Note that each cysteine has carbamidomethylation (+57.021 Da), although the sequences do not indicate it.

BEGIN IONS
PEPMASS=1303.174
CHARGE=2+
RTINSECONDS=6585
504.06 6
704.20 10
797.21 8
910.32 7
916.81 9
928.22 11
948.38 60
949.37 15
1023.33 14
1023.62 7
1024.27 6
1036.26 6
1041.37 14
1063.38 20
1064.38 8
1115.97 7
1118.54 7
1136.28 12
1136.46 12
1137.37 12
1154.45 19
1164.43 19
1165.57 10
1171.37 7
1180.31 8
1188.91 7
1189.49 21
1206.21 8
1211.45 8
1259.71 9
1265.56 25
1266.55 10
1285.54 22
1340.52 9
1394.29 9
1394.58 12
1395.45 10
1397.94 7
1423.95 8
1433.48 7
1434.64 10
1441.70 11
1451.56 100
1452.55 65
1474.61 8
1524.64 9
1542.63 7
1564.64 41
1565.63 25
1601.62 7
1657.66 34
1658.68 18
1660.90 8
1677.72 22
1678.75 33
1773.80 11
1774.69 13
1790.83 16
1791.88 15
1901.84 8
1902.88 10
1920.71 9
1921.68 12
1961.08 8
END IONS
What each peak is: {"504.06": "y(4)", "704.20": "y(6)", "797.21": "b(10)-18", "910.32": "b(11)-18", "928.22": "b(11)", "948.38": "y(8)", "949.37": "y(8) isotope", "1023.33": "b(12)-18", "1041.37": "b(12)", "1063.38": "y(9)", "1064.38": "y(9) isotope", "1136.46": "b(13)-18", "1154.45": "b(13)", "1164.43": "y(10)", "1165.57": "y(10) isotope", "1211.45": "b(14)", "1265.56": "y(11)", "1266.55": "y(11) isotope", "1340.52": "b(15)", "1394.58": "y(12)", "1395.45": "y(12) isotope", "1433.48": "y(13)-18", "1441.70": "b(16)", "1451.56": "y(13)", "1452.55": "y(13) isotope", "1524.64": "b(17)-18", "1542.63": "b(17)", "1564.64": "y(14)", "1565.63": "y(14) isotope", "1657.66": "b(18)", "1658.68": "b(18) isotope", "1677.72": "y(15)", "1773.80": "y(16)-17", "1774.69": "y(16)-17 isotope", "1790.83": "y(16)", "1791.88": "y(16) isotope", "1901.84": "b(20)", "1902.88": "b(20) isotope", "1961.08": "y(18)"}
Peptide call: TADAAGASGIILLGETTDPFSLETVR
Assignment confidence: uncertain, 50%
Could also be: TADAAGASGIILIGETTDPFSLETVR [uncertain, 50%]
Neutral mass: 2604.333 Da

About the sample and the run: This one is from Rhizobium cf. leguminosarum. The sample: material: whole cell lysate; treatment: sulfoquinovose. Digestion was done with trypsin. Run on LTQ Orbitrap Elite, fragmented with CID. Fragments were measured at unit resolution, so match them within 0.5 m/z.